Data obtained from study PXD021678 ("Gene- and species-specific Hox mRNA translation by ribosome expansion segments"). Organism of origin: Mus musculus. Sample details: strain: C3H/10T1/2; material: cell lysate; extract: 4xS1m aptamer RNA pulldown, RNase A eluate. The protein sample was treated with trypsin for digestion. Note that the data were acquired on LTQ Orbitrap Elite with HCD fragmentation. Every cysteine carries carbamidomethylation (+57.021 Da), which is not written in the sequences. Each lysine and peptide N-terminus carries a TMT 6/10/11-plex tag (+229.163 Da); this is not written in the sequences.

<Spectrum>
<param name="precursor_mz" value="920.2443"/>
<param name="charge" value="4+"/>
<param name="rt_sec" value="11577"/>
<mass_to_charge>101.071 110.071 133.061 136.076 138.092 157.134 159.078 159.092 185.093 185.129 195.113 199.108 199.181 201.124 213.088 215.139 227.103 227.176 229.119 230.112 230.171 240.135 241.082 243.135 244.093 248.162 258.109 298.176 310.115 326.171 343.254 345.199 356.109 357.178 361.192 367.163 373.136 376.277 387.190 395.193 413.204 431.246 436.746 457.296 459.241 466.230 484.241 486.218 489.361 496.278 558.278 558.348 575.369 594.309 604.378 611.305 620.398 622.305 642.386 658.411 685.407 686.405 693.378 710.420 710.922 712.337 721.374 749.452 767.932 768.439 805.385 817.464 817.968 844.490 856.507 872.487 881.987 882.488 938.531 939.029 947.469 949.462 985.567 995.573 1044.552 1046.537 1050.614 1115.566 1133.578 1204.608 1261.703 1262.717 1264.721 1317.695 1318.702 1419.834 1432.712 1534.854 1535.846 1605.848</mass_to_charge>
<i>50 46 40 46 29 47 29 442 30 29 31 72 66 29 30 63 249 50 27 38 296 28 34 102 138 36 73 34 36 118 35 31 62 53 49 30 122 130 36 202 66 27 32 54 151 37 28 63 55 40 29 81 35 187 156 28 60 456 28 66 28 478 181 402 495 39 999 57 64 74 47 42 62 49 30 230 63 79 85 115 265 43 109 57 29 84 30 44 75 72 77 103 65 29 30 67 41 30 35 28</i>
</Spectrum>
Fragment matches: {"376.277": "y1 +K", "489.361": "y2 +L", "620.398": "y3 +M", "749.452": "y4 +E", "604.378": "y6^2 +TK", "1419.834": "y8 +PD", "710.420": "y8^2", "1534.854": "y9 +D", "767.932": "y9^2", "817.464": "y10^2 +V", "881.987": "y11^2 +E", "938.531": "y12^2 +I", "345.199": "b1 +D", "459.241": "b2 +N", "622.305": "b3 +Y", "721.374": "b4 +V", "947.469": "b6 +PE", "1046.537": "b7 +V", "1133.578": "b8 +S", "1204.608": "b9 +A", "1317.695": "b10 +L", "1432.712": "b11 +D", "1115.566": "b8-H2O", "431.246": "a2", "594.309": "a3", "693.378": "a4", "326.171": "int VPE", "357.178": "int LDQ", "373.136": "int DQE", "387.190": "int EVSA", "413.204": "int PEVS", "484.241": "int PEVSA", "486.218": "int LDQE", "101.071": "imm. Q", "136.076": "imm. Y", "230.171": "tag ion", "710.922": "y8^2 iso1", "768.439": "y9^2 iso1", "817.968": "y10^2 iso1", "882.488": "y11^2 iso1", "939.029": "y12^2 iso1", "1318.702": "b10 iso1", "1535.846": "y9 iso1"}
Suggested sequence: DNYVPEVSALDQEIIEVDPDTKEMLK
Estimated probability: 99%
Not ruled out: none in contention
Modified residues: only the fixed ones
Calculated monoisotopic mass: 3676.9366 Da
Explained intensity: 58%
Backbone bonds with an ion: 20 of 25
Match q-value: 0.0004
Residues whose order the peaks leave open: P5-E6, Q12-I14, P19-D20, T21-K22